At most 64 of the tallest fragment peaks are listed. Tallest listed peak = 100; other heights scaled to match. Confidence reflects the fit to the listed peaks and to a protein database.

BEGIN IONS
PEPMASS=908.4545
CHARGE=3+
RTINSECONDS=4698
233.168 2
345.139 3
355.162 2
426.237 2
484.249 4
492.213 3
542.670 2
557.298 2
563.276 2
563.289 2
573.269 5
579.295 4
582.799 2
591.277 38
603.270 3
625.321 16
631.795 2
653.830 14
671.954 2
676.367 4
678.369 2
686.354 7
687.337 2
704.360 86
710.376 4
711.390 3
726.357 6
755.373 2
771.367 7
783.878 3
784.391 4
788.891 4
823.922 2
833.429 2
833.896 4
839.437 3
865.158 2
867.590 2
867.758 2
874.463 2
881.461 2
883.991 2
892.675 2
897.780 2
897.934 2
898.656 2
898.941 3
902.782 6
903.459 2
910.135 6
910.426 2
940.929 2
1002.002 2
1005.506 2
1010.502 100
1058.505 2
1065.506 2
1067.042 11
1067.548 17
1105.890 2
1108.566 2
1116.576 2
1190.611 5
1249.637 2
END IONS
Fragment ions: 579.30 is y5, 726.36 is y6, 839.44 is y7, 484.25 is y8++, 1249.64 is y11, 625.32 is y11++, 653.83 is y12++, 710.38 is y13++, 783.88 is y14++, 833.43 is y15++, 897.93 is y16++, 1010.50 is y18++, 1067.04 is y19++, 1116.58 is y20++, 345.14 is b3, 492.21 is b4, 591.28 is b5, 704.36 is b6, 1058.51 is b9, 355.16 is y6-NH3++, 1002.00 is y18-NH3++, 573.27 is b5-H2O, 686.35 is b6-H2O, 687.34 is b6-NH3, 784.39 is b7-NH3, 676.37 is a6, 902.78 is p-NH3+++, 1067.55 is y19++ isotope
Putative peptide: SQEFVIPQEVM(ox)LGPGQQLFDFAAR
ID confidence: 0.99
PTMs: oxidation on M11
Chemical formula: C123H187N31O37S
Calculated mass: 2722.3425 Da
Error: -0.3 ppm
Precursor neutral mass: 2722.342 Da

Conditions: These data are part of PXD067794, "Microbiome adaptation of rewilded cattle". The sample is from Bos taurus. Recorded for this sample: material: feces; setting: rewilded free-ranging herd, forest and coastal foraging; extract: microbial cell protein, in-gel tryptic digest. The peptides result from digestion with trypsin. MS used: timsTOF Pro.